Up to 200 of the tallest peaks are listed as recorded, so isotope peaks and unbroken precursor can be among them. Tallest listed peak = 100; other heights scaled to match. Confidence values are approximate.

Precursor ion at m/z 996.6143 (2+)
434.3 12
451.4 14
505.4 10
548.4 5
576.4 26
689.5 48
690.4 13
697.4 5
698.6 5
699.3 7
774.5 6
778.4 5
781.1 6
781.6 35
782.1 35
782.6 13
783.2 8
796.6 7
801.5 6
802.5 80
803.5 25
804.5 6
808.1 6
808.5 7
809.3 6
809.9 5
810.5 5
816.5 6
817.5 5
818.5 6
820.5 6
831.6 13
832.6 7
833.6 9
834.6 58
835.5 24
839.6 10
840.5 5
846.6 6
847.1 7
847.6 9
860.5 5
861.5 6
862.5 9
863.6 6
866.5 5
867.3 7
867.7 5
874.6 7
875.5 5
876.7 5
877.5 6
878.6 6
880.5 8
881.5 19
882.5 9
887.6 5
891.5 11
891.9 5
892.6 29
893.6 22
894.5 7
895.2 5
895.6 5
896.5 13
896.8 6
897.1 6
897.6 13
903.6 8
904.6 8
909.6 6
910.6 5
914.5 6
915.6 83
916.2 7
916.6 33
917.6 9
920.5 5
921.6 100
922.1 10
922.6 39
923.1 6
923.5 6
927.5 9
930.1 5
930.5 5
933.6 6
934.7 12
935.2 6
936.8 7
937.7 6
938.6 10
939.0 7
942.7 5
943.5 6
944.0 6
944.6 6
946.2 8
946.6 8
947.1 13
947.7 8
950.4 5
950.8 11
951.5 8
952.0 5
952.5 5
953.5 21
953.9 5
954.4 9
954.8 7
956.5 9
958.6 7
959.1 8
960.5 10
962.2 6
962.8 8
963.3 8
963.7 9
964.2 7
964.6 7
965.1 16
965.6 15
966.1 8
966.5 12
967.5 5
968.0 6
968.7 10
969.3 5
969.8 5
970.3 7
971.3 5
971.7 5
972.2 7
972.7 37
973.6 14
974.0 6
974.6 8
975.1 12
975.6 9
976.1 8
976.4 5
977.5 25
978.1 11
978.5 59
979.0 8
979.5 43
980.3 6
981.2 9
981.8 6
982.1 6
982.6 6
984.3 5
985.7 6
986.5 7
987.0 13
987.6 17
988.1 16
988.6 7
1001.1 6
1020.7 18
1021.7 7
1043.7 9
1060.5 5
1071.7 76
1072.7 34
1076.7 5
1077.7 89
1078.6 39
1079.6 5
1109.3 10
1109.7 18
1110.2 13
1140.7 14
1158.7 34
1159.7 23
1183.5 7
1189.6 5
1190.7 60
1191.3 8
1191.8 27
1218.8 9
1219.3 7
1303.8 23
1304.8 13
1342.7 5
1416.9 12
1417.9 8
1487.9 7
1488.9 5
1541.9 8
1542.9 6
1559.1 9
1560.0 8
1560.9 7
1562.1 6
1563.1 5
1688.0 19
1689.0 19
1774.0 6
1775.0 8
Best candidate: (itraq8)-EAALILGVSPTANK(itraq8)
Reliability: 99%
Elemental formula: C75[13C]14H154N22[15N]2O26 | Calculated monoisotopic mass: 1991.1876 Da | Share of listed intensity explained: 42% | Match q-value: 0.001 | Neutral mass: 1991.214 Da | Order not shown by the fragments: P10-N13
Labelled peaks: 451.4 y1 +K(itraq8) | 834.6 y5 | 921.6 y6 +S | 1020.7 y7 +V | 1077.7 y8 +G | 1190.7 y9 +L | 1303.8 y10 +I | 1416.9 y11 +L | 1487.9 y12 +A | 1559.1 y13 +A | 434.3 b1 +(itraq8)-E | 505.4 b2 +A | 576.4 b3 +A | 689.5 b4 +L | 802.5 b5 +I | 915.6 b6 +L | 972.7 b7 +G | 1071.7 b8 +V | 1158.7 b9 +S | 816.5 y5-H2O | 903.6 y6-H2O | 897.6 b6-H2O | 1140.7 b9-H2O | 774.5 a5 | 887.6 a6 | 1043.7 a8 | 987.6 precursor-H2O++ | 690.4 b4 M+1 | 803.5 b5 M+1 | 835.5 y5 M+1 | 973.6 b7 M+1 | 1021.7 y7 M+1 | 1072.7 b8 M+1 | 1078.6 y8 M+1 | 1159.7 b9 M+1 | 1304.8 y10 M+1 | 1417.9 y11 M+1 | 1488.9 y12 M+1 | 1560.0 y13 M+1

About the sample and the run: The sample originates from Rattus norvegicus. Conditions of this sample: strain: Sprague Dawley; material: primary neonatal cardiomyocytes; treatment: anti-Flag immunoprecipitation; medium: DMEM/F12 with 10% fetal bovine serum; mixed conditions: 3 Flag-MEF2A transfected and 3 non-transfected control IPs. Protease used: trypsin. Fragment spectra were generated by CID and measured on Orbitrap Fusion. Expect fragment mass errors of up to 0.5 m/z.